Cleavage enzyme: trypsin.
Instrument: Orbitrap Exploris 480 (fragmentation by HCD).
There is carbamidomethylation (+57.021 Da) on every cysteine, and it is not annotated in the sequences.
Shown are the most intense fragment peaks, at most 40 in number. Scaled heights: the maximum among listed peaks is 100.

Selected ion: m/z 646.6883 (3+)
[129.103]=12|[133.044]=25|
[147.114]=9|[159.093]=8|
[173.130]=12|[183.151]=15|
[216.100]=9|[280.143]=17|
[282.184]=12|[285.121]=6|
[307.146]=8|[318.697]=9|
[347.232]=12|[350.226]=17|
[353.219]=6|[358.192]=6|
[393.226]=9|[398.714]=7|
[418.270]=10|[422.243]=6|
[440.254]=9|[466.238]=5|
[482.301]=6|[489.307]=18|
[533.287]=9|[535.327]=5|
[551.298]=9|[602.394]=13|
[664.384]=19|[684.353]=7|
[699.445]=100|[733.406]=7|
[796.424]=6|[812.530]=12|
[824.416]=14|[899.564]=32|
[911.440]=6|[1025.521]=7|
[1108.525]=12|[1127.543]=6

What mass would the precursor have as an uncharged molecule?
1937.043 Da = 3 × (m/z − 1.00728).

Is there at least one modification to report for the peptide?
Negative.

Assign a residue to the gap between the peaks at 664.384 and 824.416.
They sit 160.032 apart, and that matches cysteine (C) with carbamidomethylation (residue mass 160.031).

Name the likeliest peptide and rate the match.
AAHLGTLCSQSLPLAASLK [99%]

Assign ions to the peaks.
y1-H2O	129.103
immonium C(cam)	133.044
y1	147.114
internal-SQ	216.100
b3	280.143
internal-PLA	282.184
y3	347.232
y7^2	350.226
internal-PLAA	353.219
b4	393.226
y4	418.270
internal-PLAAS	440.254
y5	489.307
b6-H2O	533.287
b6	551.298
y6	602.394
b7	664.384
y7	699.445
b16^2	796.424
y8	812.530
b8	824.416
y9	899.564
b9	911.440
b11-H2O	1108.525

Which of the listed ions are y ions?
y1, y3, y4, y5, y6, y7, y8 and y9.

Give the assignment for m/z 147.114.
At m/z 147.114: y1, corresponding to the last residue (K), charge 1+.

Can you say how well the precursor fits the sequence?
Using the theoretical m/z of 646.6874, one obtains an error of +1.4 ppm.

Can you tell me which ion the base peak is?
The ion y7 gives the peak at m/z 699.445; it corresponds to the last 7 residues (PLAASLK), charge 1+.